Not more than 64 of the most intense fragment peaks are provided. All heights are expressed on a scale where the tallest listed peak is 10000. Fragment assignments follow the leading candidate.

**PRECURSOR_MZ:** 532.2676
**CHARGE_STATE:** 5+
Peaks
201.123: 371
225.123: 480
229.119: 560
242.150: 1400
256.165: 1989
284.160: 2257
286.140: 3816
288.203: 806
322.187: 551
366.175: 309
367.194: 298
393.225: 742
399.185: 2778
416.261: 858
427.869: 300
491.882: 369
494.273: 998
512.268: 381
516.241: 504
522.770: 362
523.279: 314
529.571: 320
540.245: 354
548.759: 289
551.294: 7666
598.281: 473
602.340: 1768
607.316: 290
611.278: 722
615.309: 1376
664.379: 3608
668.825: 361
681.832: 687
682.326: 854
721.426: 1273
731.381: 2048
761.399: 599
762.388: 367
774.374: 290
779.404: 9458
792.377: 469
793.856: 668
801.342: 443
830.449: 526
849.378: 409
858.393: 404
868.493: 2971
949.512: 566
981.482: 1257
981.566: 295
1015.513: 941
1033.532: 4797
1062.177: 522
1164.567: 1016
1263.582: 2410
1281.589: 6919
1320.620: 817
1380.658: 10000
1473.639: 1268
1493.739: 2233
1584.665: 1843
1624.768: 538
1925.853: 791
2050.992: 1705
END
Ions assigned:
288.203,y2
416.261,y3
602.340,y4
731.381,y5
830.449,y6
548.759,y8²⁺
1281.589,y10
1380.658,y11
1493.739,y12
1624.768,y13
2050.992,y17
242.150,b2
607.316,b5
1033.532,b9
1164.567,b10
540.245,y8-NH3²⁺
1263.582,y10-H2O
681.832,y11-H2O²⁺
682.326,y11-NH3²⁺
225.123,b2-NH3
1015.513,b9-H2O
849.378,b15-NH3²⁺
201.123,internal-VT
229.119,internal-VE
366.175,internal-VEH
Rank 1: LQVEHPVTEMIVGQDLVEWQIR and a calcium ion in place of two protons (+37.947 Da), position not fixed by the fragments (0.90)

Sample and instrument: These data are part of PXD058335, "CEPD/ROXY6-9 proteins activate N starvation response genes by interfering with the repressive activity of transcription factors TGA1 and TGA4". Species of origin: Arabidopsis thaliana. Experimental condition: strain: Col-0; material: root; treatment: biotin 150 µM, 1 h; extract: streptavidin pull-down of biotinylated proteins. Protease used: trypsin. Recorded on Q Exactive HF. The software merged each recognised isotope cluster into one peak at charge 1.